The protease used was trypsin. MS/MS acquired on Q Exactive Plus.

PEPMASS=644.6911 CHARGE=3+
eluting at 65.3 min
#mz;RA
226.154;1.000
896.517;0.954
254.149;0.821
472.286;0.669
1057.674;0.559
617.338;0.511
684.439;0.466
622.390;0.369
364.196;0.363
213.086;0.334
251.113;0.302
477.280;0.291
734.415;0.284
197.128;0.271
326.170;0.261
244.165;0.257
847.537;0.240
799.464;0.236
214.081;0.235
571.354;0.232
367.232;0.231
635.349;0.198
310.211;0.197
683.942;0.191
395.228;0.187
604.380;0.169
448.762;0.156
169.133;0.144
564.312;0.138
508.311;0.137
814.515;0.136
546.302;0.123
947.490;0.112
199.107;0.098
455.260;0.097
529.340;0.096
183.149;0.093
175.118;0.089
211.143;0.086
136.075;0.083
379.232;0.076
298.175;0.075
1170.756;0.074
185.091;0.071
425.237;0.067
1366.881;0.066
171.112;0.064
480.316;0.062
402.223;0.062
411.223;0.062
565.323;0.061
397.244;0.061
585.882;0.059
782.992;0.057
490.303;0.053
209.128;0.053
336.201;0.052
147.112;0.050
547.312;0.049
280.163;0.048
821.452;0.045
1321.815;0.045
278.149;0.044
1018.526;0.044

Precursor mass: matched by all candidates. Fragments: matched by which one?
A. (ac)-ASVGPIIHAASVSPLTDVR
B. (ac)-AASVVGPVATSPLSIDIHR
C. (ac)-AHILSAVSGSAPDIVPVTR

Answer: C

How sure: confident
Fragment assignments:
- 896.517: y8
- 472.286: y4
- 617.338: b6-18
- 684.439: y6
- 364.196: b3
- 213.086: internal-PD
- 251.113: b2
- 477.280: b4
- 734.415: b7
- 197.128: internal-VP
- 326.170: internal-PDI
- 799.464: y7
- 571.354: y5
- 635.349: b6
- 310.211: internal-IVP
- 448.762: y8(2+)
- 169.133: internal-VP-28
- 564.312: b5
- 546.302: b5-18
- 947.490: b10-18
- 455.260: y4-17
- 175.118: y1
- 298.175: internal-PVT
- 185.091: internal-PD-28
- 425.237: internal-PDIV
- 171.112: internal-AV
- 402.223: b8-18(2+)
- 397.244: internal-VPVT
- 336.201: a3
- 280.163: internal-PVT-18
- 821.452: b8
- 1018.526: b11-18